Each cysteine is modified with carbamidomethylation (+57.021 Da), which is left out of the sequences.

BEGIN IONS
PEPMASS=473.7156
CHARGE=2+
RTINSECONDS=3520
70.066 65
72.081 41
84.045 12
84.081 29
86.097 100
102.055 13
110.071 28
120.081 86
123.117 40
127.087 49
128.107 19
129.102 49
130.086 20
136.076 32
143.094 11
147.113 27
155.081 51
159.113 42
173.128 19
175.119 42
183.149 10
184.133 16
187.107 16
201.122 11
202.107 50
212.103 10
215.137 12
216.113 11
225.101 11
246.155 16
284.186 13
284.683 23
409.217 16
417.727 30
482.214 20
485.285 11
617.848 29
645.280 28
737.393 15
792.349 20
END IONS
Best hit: GPFYFCR (98%)
PTMs: only the fixed ones
Intensity explained: 34%
Bonds covered: 4 of 6
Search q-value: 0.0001
Protein's organism: Mus musculus
Assigned peaks: 70.066 -> imm(P), 120.081 -> imm(F), 127.087 -> a2, 136.076 -> imm(Y), 155.081 -> b2, 175.119 -> y1, 482.214 -> y3, 645.280 -> y4, 792.349 -> y5

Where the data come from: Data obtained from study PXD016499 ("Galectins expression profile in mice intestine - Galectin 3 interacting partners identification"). The sample is from Mus musculus. Recorded for this sample: strain: C57BL/6; material: jejunum enterocytes. Proteins were proteolysed with trypsin. Fragmentation by HCD.